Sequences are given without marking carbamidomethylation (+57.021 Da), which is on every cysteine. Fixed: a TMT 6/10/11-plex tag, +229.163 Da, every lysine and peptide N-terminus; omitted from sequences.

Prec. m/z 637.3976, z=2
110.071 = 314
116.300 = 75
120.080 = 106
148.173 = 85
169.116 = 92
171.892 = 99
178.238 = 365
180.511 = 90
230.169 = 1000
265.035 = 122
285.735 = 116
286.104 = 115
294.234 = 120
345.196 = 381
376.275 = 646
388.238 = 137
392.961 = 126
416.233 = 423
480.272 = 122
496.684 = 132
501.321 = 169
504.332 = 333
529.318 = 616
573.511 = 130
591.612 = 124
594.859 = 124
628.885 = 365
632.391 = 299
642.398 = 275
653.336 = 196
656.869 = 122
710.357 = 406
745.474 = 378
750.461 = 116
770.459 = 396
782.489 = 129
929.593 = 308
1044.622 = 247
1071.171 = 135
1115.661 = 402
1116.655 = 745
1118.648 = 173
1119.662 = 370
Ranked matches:
#1 DALLQQK: high
Molecular formula: C51[13C]8H102N12[15N]2O16; Theoretical neutral mass: 1272.7807 Da; Mass error: -0.1 ppm; Bonds covered: 6 of 6; Source protein: Rhodanese domain-containing protein (PDPR, A0ABI7W0Z3); Neutral mass: 1272.781 Da; Order taken from the database: none
What each peak is:
- 230.169: intact tag
- 345.196: b1+
- 376.275: y1+
- 388.238: a2+
- 416.233: b2+
- 501.321: a3+
- 504.332: y2+
- 529.318: b3+
- 628.885: precursor-NH3++
- 632.391: y3+
- 642.398: b4+
- 745.474: y4+
- 770.459: b5+
- 929.593: y6+

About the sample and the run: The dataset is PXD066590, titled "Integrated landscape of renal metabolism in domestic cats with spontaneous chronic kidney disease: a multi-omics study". The sample material stems from Felis catus. Sample details: material: kidney cortex. Protease for the digest: trypsin. The peptides were measured on Orbitrap Fusion Lumos.